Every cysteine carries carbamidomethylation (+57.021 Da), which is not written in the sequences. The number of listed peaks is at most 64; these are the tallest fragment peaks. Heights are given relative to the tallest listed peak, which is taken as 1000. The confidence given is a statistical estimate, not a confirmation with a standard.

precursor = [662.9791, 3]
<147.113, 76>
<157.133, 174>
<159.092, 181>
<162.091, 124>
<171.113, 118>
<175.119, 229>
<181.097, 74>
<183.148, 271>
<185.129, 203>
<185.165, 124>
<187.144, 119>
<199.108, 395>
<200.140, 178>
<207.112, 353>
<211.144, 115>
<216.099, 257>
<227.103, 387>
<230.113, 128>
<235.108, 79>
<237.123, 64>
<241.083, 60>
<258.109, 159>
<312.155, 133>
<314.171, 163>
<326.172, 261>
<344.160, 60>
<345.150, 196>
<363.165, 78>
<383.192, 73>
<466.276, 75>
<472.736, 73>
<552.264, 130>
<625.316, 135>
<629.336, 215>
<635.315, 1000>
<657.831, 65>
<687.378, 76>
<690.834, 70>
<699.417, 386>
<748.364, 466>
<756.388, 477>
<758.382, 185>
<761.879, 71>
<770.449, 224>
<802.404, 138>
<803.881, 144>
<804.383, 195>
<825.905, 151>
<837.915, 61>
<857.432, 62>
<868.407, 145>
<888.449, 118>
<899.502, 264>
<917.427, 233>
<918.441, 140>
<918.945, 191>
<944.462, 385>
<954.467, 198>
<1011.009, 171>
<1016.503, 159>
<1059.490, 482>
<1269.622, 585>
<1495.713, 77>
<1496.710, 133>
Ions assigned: none
Leading candidate: not identified
Neutral mass: 1985.915 Da

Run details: Digestion protease: trypsin. Data were collected on Q Exactive HF.